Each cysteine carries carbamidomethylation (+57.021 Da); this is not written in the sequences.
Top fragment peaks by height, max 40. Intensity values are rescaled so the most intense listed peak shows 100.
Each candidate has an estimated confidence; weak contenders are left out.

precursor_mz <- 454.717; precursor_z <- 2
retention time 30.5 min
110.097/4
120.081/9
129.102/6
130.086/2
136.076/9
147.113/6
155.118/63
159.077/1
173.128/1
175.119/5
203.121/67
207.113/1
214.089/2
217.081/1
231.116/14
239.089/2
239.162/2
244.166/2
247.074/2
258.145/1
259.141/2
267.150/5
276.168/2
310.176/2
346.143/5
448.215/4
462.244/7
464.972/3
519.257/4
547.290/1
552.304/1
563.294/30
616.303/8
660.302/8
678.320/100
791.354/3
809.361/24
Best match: VMDTWTR
Probability correct: 99%
PTMs: none | Elemental formula: C39H61N11O12S | Theoretical neutral mass: 907.4222 Da | Intensity explained: 64% | Protein match: Glutamyl aminopeptidase (ENPEP, Q07075) | Protein positions: 534-540 | Neutral mass: 907.419 Da | Stretches of unproven order: none
Assigned peaks: 175.12 [y_1+], 276.17 [y_2+], 462.24 [y_3+], 563.29 [y_4+], 678.32 [y_5+], 809.36 [y_6+], 231.12 [b_2+], 346.14 [b_3+], 259.14 [y_2-NH3+], 791.35 [y_6-H2O+], 203.12 [a_2+], 217.08 [DT internal], 247.07 [MD internal]

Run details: The sample was obtained from Homo sapiens. For these spectra the fragmentation method was HCD.